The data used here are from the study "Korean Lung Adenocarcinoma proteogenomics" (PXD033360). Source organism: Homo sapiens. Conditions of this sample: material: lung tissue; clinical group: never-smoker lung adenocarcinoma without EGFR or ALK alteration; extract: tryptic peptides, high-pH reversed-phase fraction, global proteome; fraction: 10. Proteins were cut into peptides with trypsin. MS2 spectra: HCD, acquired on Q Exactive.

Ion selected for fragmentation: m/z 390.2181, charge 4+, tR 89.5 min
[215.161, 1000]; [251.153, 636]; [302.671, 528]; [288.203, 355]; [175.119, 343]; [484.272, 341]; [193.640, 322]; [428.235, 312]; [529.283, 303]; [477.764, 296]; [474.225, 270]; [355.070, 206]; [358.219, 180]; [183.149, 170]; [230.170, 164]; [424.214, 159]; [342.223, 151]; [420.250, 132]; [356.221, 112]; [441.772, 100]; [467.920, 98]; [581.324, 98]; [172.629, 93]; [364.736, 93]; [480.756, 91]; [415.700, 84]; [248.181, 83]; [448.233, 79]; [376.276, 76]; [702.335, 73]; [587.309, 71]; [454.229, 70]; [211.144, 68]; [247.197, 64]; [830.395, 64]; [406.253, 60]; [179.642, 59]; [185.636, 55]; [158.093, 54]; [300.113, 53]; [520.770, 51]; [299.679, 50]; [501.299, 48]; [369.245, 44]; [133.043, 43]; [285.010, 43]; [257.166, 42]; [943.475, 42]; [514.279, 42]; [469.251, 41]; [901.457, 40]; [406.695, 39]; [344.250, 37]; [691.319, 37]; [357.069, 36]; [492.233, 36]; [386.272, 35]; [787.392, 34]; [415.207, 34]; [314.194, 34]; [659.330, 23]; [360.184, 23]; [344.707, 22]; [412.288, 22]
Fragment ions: y1 +R = 175.119 | y4++ +IC(cam)R = 302.671 | y5++ +D = 360.184 | y6++ +Q = 424.214 | y7++ +L = 480.756 | y8++ +P = 529.283 | b1 +(tmt)-R = 386.272 | b1++ = 193.640 | b2 +D = 501.299 | b2++ = 251.153 | b3++ +P = 299.679 | b4++ +L = 356.221 | b5++ +Q = 420.250 | b6++ +D = 477.764 | y1-NH3 = 158.093 | y2-NH3 = 314.194 | y3-NH3 = 474.225 | y4-NH3 = 587.309 | y5-NH3 = 702.335 | y6-NH3 = 830.395 | y6-H2O++ = 415.207 | y6-NH3++ = 415.700 | y7-NH3 = 943.475 | y8-NH3++ = 520.770 | b2-NH3 = 484.272 | b3-NH3 = 581.324 | b6-NH3++ = 469.251 | internal-PL-CO = 183.149 | internal-PL = 211.144 | internal-DPLQ = 454.229 | imm. C(cam) = 133.043 | whole tag = 230.170
ID: (tmt)-RDPLQDIC(cam)RR
Assignment confidence: confident, 99%
Mods: a TMT 6/10/11-plex tag on the N-terminus and carbamidomethylation on C8
Precursor mass error: +1.6 ppm
Share of listed intensity explained: 57%
Cleavages seen: 7 of 9
From protein: Glucose 1,6-bisphosphate synthase (PGM2L1, Q6PCE3)
Species: Homo sapiens
Observed mass: 1556.843 Da
Residues the ladder does not order: I7-R9